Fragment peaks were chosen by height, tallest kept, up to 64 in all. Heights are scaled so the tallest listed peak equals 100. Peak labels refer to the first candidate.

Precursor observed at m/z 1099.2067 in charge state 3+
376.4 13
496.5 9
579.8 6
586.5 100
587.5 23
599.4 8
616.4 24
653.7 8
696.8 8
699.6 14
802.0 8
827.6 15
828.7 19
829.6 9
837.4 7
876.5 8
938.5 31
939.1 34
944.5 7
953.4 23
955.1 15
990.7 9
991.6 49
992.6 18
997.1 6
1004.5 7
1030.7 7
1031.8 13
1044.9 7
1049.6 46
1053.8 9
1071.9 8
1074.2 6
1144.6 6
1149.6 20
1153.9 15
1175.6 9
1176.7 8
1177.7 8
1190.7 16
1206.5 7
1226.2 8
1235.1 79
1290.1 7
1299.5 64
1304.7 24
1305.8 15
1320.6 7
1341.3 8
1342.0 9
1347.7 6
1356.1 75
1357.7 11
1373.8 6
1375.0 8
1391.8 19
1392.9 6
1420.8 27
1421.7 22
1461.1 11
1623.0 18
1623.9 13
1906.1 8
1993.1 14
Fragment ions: 376.4 -> y_1, 586.5 -> y_3, 699.6 -> y_4, 828.7 -> y_5, 1030.7 -> y_7, 1190.7 -> y_8, 1420.8 -> y_10, 1623.0 -> y_12, 953.4 -> y_15^2, 616.4 -> b_3, 876.5 -> b_5, 991.6 -> b_6, 496.5 -> b_6^2, 1175.6 -> b_8, 1304.7 -> b_9, 1391.8 -> b_10, 696.8 -> b_10^2, 802.0 -> b_12^2, 837.4 -> b_13^2, 938.5 -> b_15^2, 1053.8 -> b_17^2, 1299.5 -> b_21^2, 1356.1 -> b_22^2, 1461.1 -> b_24^2, 599.4 -> b_3-17, 1373.8 -> b_10-18, 1290.1 -> b_21-18^2, 587.5 -> y_3 isotope, 829.6 -> y_5 isotope, 992.6 -> b_6 isotope, 1176.7 -> b_8 isotope, 1305.8 -> b_9 isotope, 1392.9 -> b_10 isotope, 1421.7 -> y_10 isotope, 1623.9 -> y_12 isotope
Best match: (tmt)-RDDFLDLAESPNASDTEC(cam)SDEIPLK(tmt) 0.99
Formula: C134[13C]8H225N33[15N]2O52S; Explained intensity: 64%; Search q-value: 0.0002; Protein match: GRAM domain-containing protein 4 (GRAMD4, Q6IC98); Residues: 15-39; Taxon: Homo sapiens; Order taken from the database: R1-D3, F4-L5, L7-A8, P11-N12, S14-D15, T16-E17, S19-D20, P23-L24

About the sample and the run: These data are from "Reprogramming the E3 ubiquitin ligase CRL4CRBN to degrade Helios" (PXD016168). The analysed material came from Homo sapiens. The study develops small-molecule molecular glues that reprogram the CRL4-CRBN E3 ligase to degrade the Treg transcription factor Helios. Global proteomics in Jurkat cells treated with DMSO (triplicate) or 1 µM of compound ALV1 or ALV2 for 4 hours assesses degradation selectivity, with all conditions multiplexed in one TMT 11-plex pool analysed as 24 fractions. Conditions of this sample: run type: fraction series; strain: Jurkat; material: cells; health: T-cell acute lymphoblastic leukemia cell line; time: 4 hours; tmt channels: vehicle (DMSO) x3, ALV1 1 µM, ALV2 1 µM; fraction: 18. Protein digestion was performed with trypsin. The spectra come from Orbitrap Fusion Lumos, and fragmentation was by CID. Fragment masses are of low resolution, good to about 0.5 m/z.